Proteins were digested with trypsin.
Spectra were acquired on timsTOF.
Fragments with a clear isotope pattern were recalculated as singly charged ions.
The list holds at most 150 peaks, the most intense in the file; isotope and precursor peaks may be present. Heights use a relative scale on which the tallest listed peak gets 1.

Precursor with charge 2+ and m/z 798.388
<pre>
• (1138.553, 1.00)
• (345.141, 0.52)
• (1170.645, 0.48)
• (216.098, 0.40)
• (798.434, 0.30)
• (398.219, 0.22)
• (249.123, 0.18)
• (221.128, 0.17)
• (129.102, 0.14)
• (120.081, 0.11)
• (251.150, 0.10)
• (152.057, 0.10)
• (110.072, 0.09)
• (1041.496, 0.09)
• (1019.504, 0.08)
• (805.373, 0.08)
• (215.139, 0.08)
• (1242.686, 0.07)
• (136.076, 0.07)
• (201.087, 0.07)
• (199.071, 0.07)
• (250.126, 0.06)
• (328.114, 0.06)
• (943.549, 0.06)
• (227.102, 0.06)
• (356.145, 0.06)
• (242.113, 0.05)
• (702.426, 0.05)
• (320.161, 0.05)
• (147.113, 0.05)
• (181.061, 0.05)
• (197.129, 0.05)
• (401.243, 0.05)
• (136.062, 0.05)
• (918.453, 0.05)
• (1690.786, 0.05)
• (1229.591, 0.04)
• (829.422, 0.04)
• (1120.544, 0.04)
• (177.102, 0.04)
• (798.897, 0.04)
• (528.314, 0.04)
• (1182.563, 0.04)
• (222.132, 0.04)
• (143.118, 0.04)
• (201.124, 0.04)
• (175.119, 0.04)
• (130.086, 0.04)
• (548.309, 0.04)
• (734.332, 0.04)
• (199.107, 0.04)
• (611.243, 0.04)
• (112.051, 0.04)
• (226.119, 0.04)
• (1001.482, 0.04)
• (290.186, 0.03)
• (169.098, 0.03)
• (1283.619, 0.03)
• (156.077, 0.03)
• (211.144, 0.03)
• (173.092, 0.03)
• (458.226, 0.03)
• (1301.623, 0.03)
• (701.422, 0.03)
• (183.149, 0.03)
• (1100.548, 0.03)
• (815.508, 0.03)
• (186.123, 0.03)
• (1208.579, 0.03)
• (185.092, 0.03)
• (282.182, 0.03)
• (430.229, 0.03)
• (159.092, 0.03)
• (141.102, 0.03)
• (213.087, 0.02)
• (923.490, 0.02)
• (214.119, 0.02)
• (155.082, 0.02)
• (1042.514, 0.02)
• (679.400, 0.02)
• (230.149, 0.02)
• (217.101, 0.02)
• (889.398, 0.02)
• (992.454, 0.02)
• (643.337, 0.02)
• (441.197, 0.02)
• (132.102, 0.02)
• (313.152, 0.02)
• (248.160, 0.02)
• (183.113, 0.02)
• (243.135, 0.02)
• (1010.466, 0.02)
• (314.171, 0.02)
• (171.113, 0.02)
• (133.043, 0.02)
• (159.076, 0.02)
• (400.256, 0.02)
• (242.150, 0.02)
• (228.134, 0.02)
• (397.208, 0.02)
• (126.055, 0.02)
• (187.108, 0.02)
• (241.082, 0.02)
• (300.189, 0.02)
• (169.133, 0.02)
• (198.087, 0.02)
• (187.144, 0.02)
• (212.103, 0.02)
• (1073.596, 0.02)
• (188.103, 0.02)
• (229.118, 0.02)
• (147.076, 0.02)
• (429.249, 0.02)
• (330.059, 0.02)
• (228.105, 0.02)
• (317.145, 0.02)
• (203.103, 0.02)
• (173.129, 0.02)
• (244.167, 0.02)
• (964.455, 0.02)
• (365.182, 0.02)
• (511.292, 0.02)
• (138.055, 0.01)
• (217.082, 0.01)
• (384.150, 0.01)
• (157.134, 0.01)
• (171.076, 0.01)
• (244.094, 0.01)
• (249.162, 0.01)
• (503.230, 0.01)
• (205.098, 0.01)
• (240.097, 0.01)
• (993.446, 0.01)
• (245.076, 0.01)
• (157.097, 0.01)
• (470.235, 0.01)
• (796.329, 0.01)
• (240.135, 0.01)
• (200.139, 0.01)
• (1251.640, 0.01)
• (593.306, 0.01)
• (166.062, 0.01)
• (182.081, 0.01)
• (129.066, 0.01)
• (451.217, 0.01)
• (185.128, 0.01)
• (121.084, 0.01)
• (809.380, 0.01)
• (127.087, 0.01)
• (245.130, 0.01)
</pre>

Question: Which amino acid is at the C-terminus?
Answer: Lysine (K).

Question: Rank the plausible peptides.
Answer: SQEIPPDWDQGPVK (secure)

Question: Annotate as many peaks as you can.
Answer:
1138.553  y10
345.141  b3
216.098  b2
129.102  y1-H2O
1041.496  y9
199.071  b2-NH3
328.114  b3-NH3
147.113  y1
829.422  y7
1120.544  y10-H2O
528.314  y5
130.086  y1-NH3
611.243  PPDWD internal
458.226  b4
430.229  a4
159.092  immonium W
217.101  b2 isotope
643.337  y6
441.197  b4-NH3
400.256  y4
198.087  b2-H2O
188.103  a2
317.145  a3
511.292  y5-NH3
1251.640  y11

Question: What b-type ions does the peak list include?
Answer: b2, b3 and b4.

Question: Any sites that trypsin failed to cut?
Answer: Count: 0.

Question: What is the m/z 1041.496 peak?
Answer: mz=1041.496; ion=y9; description=the last 9 residues (PDWDQGPVK), charge 1+

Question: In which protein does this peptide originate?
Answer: Protein disulfide-isomerase A2 (Pdia2, D3Z6P0), residues 381 to 394.